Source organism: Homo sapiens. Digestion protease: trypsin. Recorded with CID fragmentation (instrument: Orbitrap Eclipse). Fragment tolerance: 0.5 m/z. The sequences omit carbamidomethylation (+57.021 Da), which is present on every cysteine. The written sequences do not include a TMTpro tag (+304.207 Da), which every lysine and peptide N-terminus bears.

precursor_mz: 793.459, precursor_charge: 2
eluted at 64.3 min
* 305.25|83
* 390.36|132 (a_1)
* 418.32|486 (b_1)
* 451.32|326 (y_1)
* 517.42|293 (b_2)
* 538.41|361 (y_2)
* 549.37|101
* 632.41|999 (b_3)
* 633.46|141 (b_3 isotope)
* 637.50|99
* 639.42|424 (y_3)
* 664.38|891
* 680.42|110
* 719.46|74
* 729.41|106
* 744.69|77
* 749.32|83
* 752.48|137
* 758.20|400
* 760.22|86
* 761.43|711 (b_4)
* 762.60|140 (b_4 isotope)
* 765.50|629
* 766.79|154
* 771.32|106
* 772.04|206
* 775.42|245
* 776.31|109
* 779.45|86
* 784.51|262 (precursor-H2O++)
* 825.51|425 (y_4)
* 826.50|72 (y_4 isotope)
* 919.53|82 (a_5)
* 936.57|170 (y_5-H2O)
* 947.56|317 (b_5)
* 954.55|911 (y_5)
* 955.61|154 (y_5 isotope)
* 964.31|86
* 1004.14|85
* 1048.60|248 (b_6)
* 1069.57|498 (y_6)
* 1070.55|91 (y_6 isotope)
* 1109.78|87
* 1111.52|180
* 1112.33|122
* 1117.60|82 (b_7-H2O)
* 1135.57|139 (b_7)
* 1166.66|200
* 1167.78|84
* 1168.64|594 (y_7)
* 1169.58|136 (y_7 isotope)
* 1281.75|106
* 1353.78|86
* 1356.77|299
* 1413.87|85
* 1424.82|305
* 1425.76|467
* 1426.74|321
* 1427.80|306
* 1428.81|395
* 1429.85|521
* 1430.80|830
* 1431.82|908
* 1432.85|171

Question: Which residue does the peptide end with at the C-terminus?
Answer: K, lysine.

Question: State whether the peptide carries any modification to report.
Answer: Negative.

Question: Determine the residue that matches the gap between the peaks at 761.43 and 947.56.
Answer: That is a gap of 186.13, so it matches tryptophan (W) (residue mass 186.08).

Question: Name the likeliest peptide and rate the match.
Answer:
#1 LVDEWTSK (99%)